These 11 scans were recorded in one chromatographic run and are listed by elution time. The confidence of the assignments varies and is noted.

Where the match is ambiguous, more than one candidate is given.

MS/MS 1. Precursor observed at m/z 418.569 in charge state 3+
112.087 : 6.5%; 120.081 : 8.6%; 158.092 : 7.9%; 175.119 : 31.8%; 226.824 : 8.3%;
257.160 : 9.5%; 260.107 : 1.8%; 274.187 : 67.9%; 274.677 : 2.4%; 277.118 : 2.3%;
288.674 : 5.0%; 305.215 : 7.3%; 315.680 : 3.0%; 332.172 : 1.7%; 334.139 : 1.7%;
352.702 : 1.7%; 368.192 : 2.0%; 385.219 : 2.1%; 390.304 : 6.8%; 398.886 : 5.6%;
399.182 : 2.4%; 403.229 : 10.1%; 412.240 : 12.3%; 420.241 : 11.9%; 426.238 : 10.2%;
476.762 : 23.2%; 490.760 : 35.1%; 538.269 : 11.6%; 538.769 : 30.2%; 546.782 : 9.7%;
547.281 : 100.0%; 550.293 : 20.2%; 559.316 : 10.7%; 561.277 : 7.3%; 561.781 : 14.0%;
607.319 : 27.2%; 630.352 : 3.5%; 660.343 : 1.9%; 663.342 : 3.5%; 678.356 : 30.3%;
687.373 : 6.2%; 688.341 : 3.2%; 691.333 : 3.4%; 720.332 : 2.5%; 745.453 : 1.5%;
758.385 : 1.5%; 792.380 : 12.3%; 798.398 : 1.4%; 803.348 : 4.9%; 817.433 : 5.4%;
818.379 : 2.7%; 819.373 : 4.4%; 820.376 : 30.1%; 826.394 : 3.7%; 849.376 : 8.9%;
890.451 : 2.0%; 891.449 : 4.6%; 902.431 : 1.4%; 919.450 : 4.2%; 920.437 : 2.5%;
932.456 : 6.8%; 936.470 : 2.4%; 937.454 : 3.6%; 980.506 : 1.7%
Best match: (tmtpro)-DRAGFEVR [99%]
Explained peaks: 112.087 R-NH3 immonium, 120.081 F immonium, 158.092 y1-NH3, 175.119 y1, 257.160 y2-NH3, 274.187 y2, 277.118 int. FE, 288.674 b2^2, 305.215 whole tag, 315.680 b3-NH3^2, 334.139 int. GFE, 352.702 b4^2, 385.219 y3-H2O, 403.229 y3, 420.241 b1, 426.238 b5^2, 490.760 b6^2, 550.293 y4, 559.316 b2-NH3, 607.319 y5, 630.352 b3-NH3, 660.343 y6-H2O, 678.356 y6, 687.373 b4-NH3, 817.433 y7-NH3, 980.506 b6

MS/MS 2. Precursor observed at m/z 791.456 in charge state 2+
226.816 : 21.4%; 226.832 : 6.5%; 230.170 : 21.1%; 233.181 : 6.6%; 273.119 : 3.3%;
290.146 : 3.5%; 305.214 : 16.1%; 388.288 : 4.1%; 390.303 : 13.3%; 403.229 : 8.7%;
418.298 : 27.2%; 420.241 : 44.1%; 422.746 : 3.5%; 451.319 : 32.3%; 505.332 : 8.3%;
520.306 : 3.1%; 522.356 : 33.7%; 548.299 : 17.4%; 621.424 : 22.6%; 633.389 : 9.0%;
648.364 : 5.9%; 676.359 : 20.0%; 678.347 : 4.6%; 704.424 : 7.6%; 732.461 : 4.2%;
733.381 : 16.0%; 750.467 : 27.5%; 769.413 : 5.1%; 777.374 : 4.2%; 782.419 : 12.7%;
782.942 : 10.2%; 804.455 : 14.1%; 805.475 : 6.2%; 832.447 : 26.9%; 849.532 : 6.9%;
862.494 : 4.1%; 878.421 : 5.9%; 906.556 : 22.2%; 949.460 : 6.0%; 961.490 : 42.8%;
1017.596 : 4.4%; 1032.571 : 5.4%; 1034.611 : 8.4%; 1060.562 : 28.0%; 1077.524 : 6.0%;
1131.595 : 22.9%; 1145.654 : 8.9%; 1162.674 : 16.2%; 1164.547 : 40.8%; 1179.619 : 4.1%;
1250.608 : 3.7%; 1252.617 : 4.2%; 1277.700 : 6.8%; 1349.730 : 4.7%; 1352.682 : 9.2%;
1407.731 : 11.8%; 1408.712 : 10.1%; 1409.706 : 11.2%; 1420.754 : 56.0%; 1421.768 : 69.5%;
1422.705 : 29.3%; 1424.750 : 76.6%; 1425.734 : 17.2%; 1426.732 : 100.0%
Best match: (tmtpro)-DQQGVEVAK(tmtpro) [99%]
Explained peaks: 305.214 whole tag, 420.241 b1, 451.319 y1, 505.332 y2-NH3, 520.306 a2, 522.356 y2, 548.299 b2, 621.424 y3, 648.364 a3, 676.359 b3, 732.461 y4-H2O, 733.381 b4, 750.467 y4, 782.942 prec-NH3^2, 804.455 a5, 832.447 b5, 849.532 y5, 906.556 y6, 961.490 b6, 1017.596 y7-NH3, 1034.611 y7, 1060.562 b7, 1131.595 b8, 1145.654 y8-NH3, 1162.674 y8

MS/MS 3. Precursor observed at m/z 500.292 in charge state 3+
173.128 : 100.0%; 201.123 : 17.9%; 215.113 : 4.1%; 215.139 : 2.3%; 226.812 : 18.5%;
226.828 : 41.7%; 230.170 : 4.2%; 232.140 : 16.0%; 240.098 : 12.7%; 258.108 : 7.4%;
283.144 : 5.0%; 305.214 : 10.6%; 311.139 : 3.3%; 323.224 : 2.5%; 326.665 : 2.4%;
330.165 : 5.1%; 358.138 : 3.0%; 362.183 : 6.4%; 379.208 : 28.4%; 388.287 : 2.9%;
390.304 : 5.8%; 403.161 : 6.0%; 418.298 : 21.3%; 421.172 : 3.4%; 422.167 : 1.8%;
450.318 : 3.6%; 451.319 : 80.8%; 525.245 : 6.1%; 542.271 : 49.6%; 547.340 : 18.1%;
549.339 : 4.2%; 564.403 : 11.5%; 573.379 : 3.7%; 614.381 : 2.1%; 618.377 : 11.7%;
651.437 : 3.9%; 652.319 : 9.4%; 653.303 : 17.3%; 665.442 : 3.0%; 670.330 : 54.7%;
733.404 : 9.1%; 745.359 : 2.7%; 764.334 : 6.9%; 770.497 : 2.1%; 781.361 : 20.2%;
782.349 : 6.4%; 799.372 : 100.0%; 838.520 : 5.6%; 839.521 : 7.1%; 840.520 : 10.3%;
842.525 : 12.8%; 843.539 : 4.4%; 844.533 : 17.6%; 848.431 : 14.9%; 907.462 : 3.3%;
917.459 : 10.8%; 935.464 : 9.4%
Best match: (tmtpro)-IEADDSIK(tmtpro) [99%]
Explained peaks: 305.214 whole tag, 390.304 a1, 418.298 b1, 451.319 y1, 547.340 b2, 564.403 y2, 618.377 b3, 651.437 y3, 733.404 b4, 848.431 b5, 907.462 a6, 917.459 b6-H2O, 935.464 b6

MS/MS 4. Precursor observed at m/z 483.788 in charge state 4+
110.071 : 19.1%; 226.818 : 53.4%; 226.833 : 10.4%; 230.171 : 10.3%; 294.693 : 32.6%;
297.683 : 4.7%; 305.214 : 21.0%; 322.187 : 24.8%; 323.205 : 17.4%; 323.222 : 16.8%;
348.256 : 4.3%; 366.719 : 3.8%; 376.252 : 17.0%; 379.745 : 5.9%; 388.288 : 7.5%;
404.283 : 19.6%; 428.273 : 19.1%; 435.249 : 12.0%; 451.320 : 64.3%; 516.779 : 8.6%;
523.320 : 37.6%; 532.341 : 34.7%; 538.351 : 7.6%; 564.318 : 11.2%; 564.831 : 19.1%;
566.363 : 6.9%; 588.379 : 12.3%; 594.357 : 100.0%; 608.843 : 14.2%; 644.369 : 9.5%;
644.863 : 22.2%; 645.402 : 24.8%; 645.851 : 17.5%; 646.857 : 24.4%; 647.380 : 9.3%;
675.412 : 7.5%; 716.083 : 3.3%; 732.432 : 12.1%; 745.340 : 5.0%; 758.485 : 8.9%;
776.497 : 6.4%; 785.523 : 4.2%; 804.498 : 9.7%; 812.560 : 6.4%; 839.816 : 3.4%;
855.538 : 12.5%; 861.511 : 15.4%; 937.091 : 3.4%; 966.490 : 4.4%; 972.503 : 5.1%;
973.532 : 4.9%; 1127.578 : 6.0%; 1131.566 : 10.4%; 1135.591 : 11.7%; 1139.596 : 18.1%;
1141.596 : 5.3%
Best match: (tmtpro)-VQLAALYHGHSK(tmtpro) [99%]
Explained peaks: 110.071 H immonium, 305.214 whole tag, 366.719 y4^2, 404.283 b1, 435.249 y5^2, 451.320 y1, 516.779 y6^2, 532.341 b2, 538.351 y2, 564.318 y7-H2O^2, 608.843 y8^2, 675.412 y3, 732.432 y4
Apparently also in the isolation window: (tmtpro)-AFAPLGHK(tmtpro) (3+, m/z 483.63): 523.320 b2, 588.379 y2, 594.357 b3, 645.402 y3, 758.485 y4, 804.498 b5, 855.538 y5, 861.511 b6

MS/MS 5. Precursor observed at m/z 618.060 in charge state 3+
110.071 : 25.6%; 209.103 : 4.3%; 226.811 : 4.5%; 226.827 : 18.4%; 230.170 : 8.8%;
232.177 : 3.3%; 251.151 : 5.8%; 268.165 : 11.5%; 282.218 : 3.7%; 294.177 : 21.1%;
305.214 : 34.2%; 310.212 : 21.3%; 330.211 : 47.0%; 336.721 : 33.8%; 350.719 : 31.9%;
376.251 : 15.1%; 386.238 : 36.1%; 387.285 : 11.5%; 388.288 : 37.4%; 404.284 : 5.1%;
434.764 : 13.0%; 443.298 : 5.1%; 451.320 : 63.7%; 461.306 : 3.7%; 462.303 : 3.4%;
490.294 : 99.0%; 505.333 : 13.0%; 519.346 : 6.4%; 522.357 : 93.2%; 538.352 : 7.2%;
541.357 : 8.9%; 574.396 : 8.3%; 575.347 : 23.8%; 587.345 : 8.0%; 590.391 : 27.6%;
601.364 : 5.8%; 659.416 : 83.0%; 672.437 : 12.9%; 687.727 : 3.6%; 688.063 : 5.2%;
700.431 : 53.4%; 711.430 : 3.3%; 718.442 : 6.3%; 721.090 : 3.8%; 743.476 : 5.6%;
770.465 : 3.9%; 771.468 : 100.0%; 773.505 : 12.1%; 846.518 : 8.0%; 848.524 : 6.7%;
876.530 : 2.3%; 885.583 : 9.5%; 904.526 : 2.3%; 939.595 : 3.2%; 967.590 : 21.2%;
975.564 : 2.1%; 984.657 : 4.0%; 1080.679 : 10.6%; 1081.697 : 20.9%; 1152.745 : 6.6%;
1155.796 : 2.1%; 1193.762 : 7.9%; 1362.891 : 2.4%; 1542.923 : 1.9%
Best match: (tmtpro)-ANPIAPVIIHAK(tmtpro) [99%]
Explained peaks: 110.071 H immonium, 209.103 int. HA, 251.151 int. IH, 268.165 int. APV, 305.214 whole tag, 310.212 int. PVI, 330.211 y3^2, 376.251 b1, 443.298 y5^2, 451.320 y1, 462.303 a2, 490.294 b2, 505.333 y2-NH3, 522.357 y2, 541.357 y7^2, 587.345 b3, 659.416 y3, 672.437 a4, 700.431 b4, 743.476 a5, 771.468 b5, 885.583 y5, 939.595 a7, 967.590 b7, 984.657 y6, 1080.679 b8, 1081.697 y7, 1152.745 y8, 1193.762 b9, 1362.891 y10

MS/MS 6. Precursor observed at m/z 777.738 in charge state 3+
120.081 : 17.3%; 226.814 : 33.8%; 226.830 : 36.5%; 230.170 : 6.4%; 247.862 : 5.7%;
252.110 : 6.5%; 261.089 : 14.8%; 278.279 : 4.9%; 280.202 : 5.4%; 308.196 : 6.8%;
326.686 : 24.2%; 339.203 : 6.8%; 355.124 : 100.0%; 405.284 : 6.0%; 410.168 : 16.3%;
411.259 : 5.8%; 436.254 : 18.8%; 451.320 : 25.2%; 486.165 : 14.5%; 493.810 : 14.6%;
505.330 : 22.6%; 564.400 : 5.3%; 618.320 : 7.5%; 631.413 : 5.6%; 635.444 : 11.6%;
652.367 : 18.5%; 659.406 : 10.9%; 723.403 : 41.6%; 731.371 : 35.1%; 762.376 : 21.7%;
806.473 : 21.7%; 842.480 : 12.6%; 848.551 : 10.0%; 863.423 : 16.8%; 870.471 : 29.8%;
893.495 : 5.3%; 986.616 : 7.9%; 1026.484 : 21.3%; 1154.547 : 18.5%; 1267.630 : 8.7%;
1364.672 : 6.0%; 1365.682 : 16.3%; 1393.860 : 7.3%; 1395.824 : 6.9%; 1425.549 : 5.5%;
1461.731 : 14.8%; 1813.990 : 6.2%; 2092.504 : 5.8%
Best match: (tmtpro)-SLM(ox)AFPPLQYTGSPSTASR [99%]
Explained peaks: 120.081 F immonium, 308.196 int. PPL, 339.203 int. PLQ, 436.254 int. PPLQ, 505.330 b2, 618.320 y6, 652.367 b3, 659.406 b4-CH4SO, 723.403 b4, 731.371 y14^2, 762.376 y8, 806.473 b5-CH4SO, 842.480 a5, 863.423 y9, 870.471 b5, 1026.484 y10, 1154.547 y11, 1267.630 y12, 1364.672 y13, 1461.731 y14

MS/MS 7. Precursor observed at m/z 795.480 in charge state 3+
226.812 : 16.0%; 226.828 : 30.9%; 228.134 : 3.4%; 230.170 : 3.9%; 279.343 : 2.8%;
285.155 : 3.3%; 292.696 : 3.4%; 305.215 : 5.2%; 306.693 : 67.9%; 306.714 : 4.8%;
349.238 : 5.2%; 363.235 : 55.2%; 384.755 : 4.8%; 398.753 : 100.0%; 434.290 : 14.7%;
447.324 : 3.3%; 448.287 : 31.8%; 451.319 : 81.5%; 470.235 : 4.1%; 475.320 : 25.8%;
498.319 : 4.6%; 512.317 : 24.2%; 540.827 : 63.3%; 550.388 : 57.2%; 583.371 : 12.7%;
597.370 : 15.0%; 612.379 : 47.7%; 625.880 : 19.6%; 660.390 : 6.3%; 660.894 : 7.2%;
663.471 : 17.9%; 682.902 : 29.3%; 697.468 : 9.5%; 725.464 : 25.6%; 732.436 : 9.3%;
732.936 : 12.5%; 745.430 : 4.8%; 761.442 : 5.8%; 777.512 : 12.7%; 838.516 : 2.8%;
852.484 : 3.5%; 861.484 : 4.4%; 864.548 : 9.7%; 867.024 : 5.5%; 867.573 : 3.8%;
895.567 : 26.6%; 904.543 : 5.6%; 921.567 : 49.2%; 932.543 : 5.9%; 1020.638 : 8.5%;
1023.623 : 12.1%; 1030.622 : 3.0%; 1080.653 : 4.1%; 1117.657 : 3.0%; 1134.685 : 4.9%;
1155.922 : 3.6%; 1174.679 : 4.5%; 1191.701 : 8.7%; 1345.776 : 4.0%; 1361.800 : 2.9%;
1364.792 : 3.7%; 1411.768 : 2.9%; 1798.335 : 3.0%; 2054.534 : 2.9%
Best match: (tmtpro)-GIHIAVQGLGNVGSNLVK(tmtpro) [50%]; alternatively (tmtpro)-GLHIAVQGLGNVGSNLVK(tmtpro) [50%]
Leucine and isoleucine cannot be told apart here.
Explained peaks, assuming the first: 228.134 int. VQ, 285.155 int. VQG, 305.215 whole tag, 306.693 b3^2, 363.235 b4^2, 398.753 b5^2, 434.290 y1-NH3, 447.324 a2, 448.287 b6^2, 451.319 y1, 475.320 b2, 512.317 b7^2, 540.827 b8^2, 550.388 y2, 597.370 b9^2, 612.379 b3, 625.880 b10^2, 663.471 y3, 682.902 b11^2, 697.468 a4, 725.464 b4, 732.436 b12^2, 732.936 b12^2 isotope, 745.430 y12^2, 777.512 y4, 852.484 b15-H2O^2, 861.484 b15^2, 864.548 y5, 867.573 a6, 895.567 b6, 904.543 y6-NH3, 921.567 y6, 1020.638 y7, 1023.623 b7, 1080.653 b8, 1117.657 y8-NH3, 1134.685 y8, 1174.679 y9-NH3, 1191.701 y9, 1361.800 y11, 1364.792 b11

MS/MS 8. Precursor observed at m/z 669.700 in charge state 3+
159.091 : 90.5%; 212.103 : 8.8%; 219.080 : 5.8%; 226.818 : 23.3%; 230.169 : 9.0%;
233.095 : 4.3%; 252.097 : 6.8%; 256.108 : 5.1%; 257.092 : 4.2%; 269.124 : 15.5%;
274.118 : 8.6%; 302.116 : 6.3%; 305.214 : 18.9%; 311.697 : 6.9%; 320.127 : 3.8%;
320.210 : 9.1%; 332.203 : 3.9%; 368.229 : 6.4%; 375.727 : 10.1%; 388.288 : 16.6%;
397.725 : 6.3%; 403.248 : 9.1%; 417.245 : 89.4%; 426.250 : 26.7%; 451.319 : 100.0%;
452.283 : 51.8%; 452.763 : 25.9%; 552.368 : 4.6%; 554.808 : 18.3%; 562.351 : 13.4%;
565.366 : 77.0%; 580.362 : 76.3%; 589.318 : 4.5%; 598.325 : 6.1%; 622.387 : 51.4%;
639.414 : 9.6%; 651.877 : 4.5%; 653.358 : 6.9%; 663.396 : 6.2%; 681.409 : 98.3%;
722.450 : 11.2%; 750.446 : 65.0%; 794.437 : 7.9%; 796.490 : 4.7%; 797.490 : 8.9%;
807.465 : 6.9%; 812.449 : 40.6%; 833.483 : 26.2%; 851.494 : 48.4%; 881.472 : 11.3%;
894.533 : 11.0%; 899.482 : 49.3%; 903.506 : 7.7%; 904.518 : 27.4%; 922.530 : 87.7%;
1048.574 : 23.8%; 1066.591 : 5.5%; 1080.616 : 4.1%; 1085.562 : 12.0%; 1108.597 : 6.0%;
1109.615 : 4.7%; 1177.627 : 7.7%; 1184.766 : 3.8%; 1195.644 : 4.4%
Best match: (tmtpro)-FLGQTAWSMTEK(tmtpro) [99%]
Explained peaks: 159.091 W immonium, 219.080 int. SM, 233.095 int. MT, 256.108 int. WS-H2O, 274.118 int. WS, 302.116 int. SMT-H2O, 305.214 whole tag, 320.127 int. SMT, 332.203 y3-H2O^2, 397.725 y4-H2O^2, 451.319 y1, 452.283 b1, 562.351 y2-H2O, 565.366 b2, 580.362 y2, 622.387 b3, 663.396 y3-H2O, 681.409 y3, 722.450 a4, 750.446 b4, 794.437 y4-H2O, 812.449 y4, 833.483 b5-H2O, 851.494 b5, 881.472 y5-H2O, 894.533 a6, 899.482 y5, 904.518 b6-H2O, 922.530 b6, 1085.562 y6, 1177.627 b8-H2O, 1195.644 b8

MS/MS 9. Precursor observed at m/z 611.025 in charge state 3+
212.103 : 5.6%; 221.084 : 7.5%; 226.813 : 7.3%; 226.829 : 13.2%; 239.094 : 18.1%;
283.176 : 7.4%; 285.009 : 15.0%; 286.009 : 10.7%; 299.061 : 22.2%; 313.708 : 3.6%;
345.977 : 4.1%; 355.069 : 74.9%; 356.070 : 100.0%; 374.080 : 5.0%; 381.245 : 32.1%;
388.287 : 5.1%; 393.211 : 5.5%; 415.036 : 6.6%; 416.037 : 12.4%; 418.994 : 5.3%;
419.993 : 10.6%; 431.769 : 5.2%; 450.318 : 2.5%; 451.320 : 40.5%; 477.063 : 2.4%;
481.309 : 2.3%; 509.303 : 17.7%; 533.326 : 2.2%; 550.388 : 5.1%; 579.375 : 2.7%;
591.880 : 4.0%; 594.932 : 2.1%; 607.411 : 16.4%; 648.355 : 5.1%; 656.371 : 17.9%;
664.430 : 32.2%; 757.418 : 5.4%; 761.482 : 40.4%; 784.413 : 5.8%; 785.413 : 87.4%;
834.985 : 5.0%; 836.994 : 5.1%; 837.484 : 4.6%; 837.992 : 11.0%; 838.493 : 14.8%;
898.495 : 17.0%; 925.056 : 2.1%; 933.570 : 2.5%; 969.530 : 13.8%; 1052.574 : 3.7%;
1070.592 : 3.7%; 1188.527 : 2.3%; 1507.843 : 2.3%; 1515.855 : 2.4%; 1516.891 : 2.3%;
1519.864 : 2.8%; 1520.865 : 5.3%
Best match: (tmtpro)-GFFEIATPGGVK(tmtpro) [99%]
Explained peaks: 212.103 int. PGG, 381.245 y5^2, 431.769 y6^2, 451.320 y1, 481.309 a2, 509.303 b2, 550.388 y2, 607.411 y3, 656.371 b3, 664.430 y4, 757.418 a4, 761.482 y5, 785.413 b4, 898.495 b5, 933.570 y7, 969.530 b6, 1052.574 b7-H2O, 1070.592 b7

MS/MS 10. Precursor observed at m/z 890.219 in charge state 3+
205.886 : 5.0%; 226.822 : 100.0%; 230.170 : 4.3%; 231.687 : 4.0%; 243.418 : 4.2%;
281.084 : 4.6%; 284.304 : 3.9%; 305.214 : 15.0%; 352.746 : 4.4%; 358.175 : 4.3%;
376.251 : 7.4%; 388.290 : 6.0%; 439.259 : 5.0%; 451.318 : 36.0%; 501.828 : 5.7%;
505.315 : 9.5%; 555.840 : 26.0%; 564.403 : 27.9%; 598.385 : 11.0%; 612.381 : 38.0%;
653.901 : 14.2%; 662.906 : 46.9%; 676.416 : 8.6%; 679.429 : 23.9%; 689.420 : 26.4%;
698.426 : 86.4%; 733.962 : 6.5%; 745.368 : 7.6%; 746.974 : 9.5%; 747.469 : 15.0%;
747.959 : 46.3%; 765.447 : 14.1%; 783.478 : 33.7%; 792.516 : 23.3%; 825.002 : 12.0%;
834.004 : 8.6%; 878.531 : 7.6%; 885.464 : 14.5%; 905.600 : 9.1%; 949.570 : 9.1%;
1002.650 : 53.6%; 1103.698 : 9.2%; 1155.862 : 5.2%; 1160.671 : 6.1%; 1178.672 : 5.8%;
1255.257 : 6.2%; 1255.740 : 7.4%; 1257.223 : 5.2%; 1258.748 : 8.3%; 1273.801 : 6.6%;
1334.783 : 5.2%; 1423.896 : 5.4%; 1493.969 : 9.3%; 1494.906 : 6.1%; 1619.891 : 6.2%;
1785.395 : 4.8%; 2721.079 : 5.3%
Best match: (tmtpro)-K(tmtpro)ASNTLTAVATPILDLK(tmtpro) [99%]
Explained peaks: 305.214 whole tag, 451.318 y1, 501.828 y6^2, 505.315 b4^2, 555.840 b5^2, 564.403 y2, 612.381 b6^2, 653.901 b7-H2O^2, 662.906 b7^2, 679.429 y3, 689.420 b8-H2O^2, 698.426 b8^2, 747.959 b9^2, 783.478 b10^2, 792.516 y4, 825.002 b11-H2O^2, 834.004 b11^2, 878.531 y14-H2O^2, 905.600 y5, 1002.650 y6, 1103.698 y7, 1273.801 y9, 1494.906 b9

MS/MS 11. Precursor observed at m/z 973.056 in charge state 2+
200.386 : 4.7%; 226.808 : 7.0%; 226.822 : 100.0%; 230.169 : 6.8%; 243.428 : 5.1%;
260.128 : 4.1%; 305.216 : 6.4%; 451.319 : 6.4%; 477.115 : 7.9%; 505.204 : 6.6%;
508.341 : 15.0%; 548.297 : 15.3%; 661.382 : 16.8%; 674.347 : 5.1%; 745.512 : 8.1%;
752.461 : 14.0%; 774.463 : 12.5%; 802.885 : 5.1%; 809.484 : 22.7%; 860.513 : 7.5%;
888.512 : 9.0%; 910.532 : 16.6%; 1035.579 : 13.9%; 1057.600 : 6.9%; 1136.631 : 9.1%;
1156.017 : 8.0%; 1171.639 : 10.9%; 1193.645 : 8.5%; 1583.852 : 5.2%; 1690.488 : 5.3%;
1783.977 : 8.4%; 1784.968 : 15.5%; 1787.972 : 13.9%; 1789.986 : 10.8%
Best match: (tmtpro)-GGELLNFTGPFGK(tmtpro) [80%]; alternatively (tmtpro)-GGELINFTGPFGK(tmtpro) [20%]
Leucine and isoleucine cannot be told apart here.
Explained peaks, assuming the first: 305.216 whole tag, 451.319 y1, 508.341 y2, 548.297 b3, 661.382 b4, 752.461 y4, 774.463 b5, 809.484 y5, 860.513 a6, 888.512 b6, 910.532 y6, 1035.579 b7, 1057.600 y7, 1136.631 b8, 1171.639 y8, 1193.645 b9, 1583.852 y12

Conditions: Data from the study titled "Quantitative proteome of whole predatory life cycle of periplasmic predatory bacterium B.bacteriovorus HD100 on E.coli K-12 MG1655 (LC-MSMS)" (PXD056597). Sample from Bdellovibrio bacteriovorus HD100. Conditions of this sample: strain: HD100 and K-12 MG1655; material: cell pellet; genotype: wild type; medium: Ca/HEPES buffer. Peptides were generated by digestion with trypsin. The mass spectrometer was Orbitrap Fusion Lumos.